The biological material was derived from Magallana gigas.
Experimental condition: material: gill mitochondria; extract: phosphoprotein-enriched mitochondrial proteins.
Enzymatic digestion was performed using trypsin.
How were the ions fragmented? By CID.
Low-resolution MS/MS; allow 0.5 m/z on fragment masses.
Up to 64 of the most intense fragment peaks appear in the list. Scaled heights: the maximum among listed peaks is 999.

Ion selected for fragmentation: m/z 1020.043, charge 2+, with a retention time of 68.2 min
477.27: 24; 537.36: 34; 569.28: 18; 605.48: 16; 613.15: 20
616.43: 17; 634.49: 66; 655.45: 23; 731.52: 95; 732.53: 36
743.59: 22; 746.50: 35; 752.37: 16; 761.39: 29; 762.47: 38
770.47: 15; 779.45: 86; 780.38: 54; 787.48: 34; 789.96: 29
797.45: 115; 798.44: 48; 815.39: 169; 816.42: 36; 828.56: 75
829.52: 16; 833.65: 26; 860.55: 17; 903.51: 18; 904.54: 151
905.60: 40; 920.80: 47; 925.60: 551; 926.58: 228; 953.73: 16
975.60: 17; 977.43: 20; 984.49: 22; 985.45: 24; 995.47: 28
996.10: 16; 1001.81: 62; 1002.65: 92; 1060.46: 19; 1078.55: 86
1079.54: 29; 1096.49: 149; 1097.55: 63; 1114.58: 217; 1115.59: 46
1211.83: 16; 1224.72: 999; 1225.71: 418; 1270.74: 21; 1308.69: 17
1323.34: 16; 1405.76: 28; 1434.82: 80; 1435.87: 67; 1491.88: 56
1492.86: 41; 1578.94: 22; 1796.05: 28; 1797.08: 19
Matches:
- AQSSSSGPIPTTPPPPPPVPK (high)
Theoretical neutral mass: 2038.0735 Da | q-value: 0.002 | Precursor neutral mass: 2038.071 Da | Residues whose order the peaks leave open: Q2-S4, P8-I9, P10-T12, P17-V19, P20-K21
Peaks accounted for:
477.27: 24 <unassigned>; 537.36: 34 <y5>; 569.28: 18 <unassigned>; 605.48: 16 <unassigned>; 613.15: 20 <unassigned>
616.43: 17 <y6-H2O>; 634.49: 66 <y6>; 655.45: 23 <unassigned>; 731.52: 95 <y7>; 732.53: 36 <y7 M+1>
743.59: 22 <unassigned>; 746.50: 35 <y15²⁺>; 752.37: 16 <unassigned>; 761.39: 29 <unassigned>; 762.47: 38 <unassigned>
770.47: 15 <unassigned>; 779.45: 86 <unassigned>; 780.38: 54 <unassigned>; 787.48: 34 <a9>; 789.96: 29 <y16²⁺>
797.45: 115 <b9-H2O>; 798.44: 48 <unassigned>; 815.39: 169 <b9>; 816.42: 36 <b9 M+1>; 828.56: 75 <y8>
829.52: 16 <y8 M+1>; 833.65: 26 <y17²⁺>; 860.55: 17 <unassigned>; 903.51: 18 <unassigned>; 904.54: 151 <unassigned>
905.60: 40 <unassigned>; 920.80: 47 <unassigned>; 925.60: 551 <y9>; 926.58: 228 <y9 M+1>; 953.73: 16 <unassigned>
975.60: 17 <unassigned>; 977.43: 20 <unassigned>; 984.49: 22 <y20²⁺>; 985.45: 24 <a11>; 995.47: 28 <b11-H2O>
996.10: 16 <unassigned>; 1001.81: 62 <unassigned>; 1002.65: 92 <unassigned>; 1060.46: 19 <unassigned>; 1078.55: 86 <unassigned>
1079.54: 29 <unassigned>; 1096.49: 149 <b12-H2O>; 1097.55: 63 <unassigned>; 1114.58: 217 <b12>; 1115.59: 46 <b12 M+1>
1211.83: 16 <unassigned>; 1224.72: 999 <y12>; 1225.71: 418 <y12 M+1>; 1270.74: 21 <unassigned>; 1308.69: 17 <b14>
1323.34: 16 <unassigned>; 1405.76: 28 <b15>; 1434.82: 80 <y14>; 1435.87: 67 <y14 M+1>; 1491.88: 56 <y15>
1492.86: 41 <y15 M+1>; 1578.94: 22 <y16>; 1796.05: 28 <b19>; 1797.08: 19 <b19 M+1>